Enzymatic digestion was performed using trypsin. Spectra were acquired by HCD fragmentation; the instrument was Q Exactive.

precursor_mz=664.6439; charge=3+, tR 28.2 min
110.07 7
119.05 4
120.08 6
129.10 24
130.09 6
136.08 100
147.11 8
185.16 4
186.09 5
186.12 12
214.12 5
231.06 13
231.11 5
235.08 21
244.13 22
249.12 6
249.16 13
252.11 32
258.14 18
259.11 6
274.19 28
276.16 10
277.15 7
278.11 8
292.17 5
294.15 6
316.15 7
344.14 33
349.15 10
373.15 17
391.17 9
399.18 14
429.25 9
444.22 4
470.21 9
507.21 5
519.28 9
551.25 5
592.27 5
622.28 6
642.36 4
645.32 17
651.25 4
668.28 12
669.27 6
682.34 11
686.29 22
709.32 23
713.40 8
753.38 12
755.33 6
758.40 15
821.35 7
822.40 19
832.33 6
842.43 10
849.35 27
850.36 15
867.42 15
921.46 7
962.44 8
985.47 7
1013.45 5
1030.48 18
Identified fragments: {"y(1)": 147.11, "y(2)": 276.16, "y(4)": 519.28, "y(5)": 682.34, "y(6)": 753.38, "y(7)": 867.42, "y(8)": 1030.48, "b(2)": 252.11, "b(3)": 399.18, "b(4)": 470.21, "b(6)": 686.29, "b(7)": 849.35, "b(8)": 962.44, "y(1)-18": 129.10, "y(1)-17": 130.09, "y(2)-18": 258.14, "y(8)-17": 1013.45, "b(2)-17": 235.08, "b(6)-18": 668.28, "b(6)-17": 669.27, "b(7)-17": 832.33, "b(14)-17^2+": 850.36, "a(7)": 821.35, "int NA": 186.09, "int KD": 244.13, "int YI-28": 249.16, "int YI": 277.15, "int YN": 278.11, "int YK": 292.17, "int YNA": 349.15, "imm(H)": 110.07, "imm(F)": 120.08, "imm(Y)": 136.08}
Proposed sequence: NHFASEYIYNAYKDEK - 0.99
Modified residues: none; Molecular formula: C91H126N22O29; Theoretical neutral mass: 1990.9061 Da; Error: +1.9 ppm; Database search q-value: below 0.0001; Order not fixed by the main ion series: N1-H2, S5-E6, K13-D14